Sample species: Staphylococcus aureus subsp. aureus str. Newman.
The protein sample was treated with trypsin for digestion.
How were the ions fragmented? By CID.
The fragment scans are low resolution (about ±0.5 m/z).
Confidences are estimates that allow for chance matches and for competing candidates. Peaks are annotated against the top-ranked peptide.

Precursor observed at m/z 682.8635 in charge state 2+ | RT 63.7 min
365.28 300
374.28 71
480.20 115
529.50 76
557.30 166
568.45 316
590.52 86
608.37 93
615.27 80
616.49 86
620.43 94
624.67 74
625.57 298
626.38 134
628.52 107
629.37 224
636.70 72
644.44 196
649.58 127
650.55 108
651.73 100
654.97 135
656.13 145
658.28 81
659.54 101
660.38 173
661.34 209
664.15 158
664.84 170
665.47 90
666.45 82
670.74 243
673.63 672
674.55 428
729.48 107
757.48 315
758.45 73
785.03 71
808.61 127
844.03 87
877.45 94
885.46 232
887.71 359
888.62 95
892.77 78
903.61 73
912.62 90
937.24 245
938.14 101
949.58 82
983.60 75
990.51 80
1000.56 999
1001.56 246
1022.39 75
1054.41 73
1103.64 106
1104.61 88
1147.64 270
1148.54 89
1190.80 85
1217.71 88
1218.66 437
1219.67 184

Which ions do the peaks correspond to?
365.28 y3
480.20 y4
608.37 y5
808.61 y7
557.30 b5
644.44 b6
757.48 b7
885.46 b8
1000.56 b9
1147.64 b10
1218.66 b11
903.61 y8-H2O
983.60 b9-NH3
529.50 a5
729.48 a7
673.63 precursor-H2O 2+
758.45 b7 isotope
1001.56 b9 isotope
1148.54 b10 isotope
1219.67 b11 isotope

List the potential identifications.
RGETLSIQDFAK (0.99)

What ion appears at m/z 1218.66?
Identity of m/z 1218.66: b11 - the first 11 residues (RGETLSIQDFA), charge 1+.

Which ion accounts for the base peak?
m/z 1000.56 is labelled b9, which refers to the first 9 residues (RGETLSIQD), charge 1+.